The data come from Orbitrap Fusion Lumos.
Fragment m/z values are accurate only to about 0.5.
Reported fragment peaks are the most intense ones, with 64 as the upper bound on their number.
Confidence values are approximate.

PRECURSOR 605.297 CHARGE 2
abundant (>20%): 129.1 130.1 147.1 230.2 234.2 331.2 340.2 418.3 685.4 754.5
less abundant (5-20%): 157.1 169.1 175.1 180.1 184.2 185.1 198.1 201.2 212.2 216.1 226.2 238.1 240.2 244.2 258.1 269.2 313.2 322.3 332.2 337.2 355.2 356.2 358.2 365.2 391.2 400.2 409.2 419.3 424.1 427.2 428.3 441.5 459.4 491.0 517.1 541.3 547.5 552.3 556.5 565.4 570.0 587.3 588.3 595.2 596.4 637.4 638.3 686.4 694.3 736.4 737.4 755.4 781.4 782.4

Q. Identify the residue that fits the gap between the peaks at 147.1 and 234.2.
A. Taking the difference yields 87.1, in agreement with serine (S), residue mass 87.0.

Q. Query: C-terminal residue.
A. Lysine, written K.

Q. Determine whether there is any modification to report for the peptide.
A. The answer is yes: phosphorylation on S5.

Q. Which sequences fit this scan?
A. AGTKS(+79.97)PAVSPSK (high)

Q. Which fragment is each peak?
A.
147.1  y1
234.2  y2
331.2  y3
418.3  y4
588.3  y6
685.4  y7
491.0  y9^2
541.3  y10^2
570.0  y11^2
129.1  b2
230.2  b3
358.2  b4
216.1  y2-18
313.2  y3-18
400.2  y4-18
754.5  y8-98
212.2  b3-18
340.2  b4-18
427.2  b5-98
595.2  b7-98
694.3  b8-98
781.4  b9-98
391.2  b9-98^2
556.5  precursor-98^2
596.4  precursor-18^2
419.3  y4 iso1
686.4  y7 iso1
755.4  y8-98 iso1